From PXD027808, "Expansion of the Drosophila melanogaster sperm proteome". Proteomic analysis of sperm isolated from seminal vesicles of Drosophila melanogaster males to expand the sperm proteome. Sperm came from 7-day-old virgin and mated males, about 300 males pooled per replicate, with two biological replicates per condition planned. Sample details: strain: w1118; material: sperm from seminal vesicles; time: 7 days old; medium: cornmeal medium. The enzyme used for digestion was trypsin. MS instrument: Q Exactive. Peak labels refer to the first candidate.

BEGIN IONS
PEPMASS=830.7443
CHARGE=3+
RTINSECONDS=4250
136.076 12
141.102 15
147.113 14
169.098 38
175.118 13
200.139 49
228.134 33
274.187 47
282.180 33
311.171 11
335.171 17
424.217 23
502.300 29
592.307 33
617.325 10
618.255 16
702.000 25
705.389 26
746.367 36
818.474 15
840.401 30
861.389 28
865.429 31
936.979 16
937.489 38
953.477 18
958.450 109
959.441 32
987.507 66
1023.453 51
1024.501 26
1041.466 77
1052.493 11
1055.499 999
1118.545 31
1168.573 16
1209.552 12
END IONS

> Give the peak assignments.
175.118 -> y1, 274.187 -> y2, 502.300 -> y4, 617.325 -> y5, 746.367 -> y6, 861.389 -> y7, 958.450 -> y8, 1055.499 -> y9, 1168.573 -> y10, 936.979 -> y18++, 228.134 -> b2, 618.255 -> b5, 1041.466 -> b10, 1209.552 -> b12, 311.171 -> b3-H2O, 1023.453 -> b10-H2O, 200.139 -> a2, 141.102 -> AP-CO internal, 169.098 -> AP internal, 282.180 -> PAL internal, 424.217 -> PPGTA internal

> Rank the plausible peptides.
NITEC(cam)PPGTAPALLPPDEDVEVR
How sure: secure, 99%

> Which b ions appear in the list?
b2, b5, b10 and b12.

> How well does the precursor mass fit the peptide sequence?
m/z calculated: 830.7442. Resulting error: +0.1 ppm.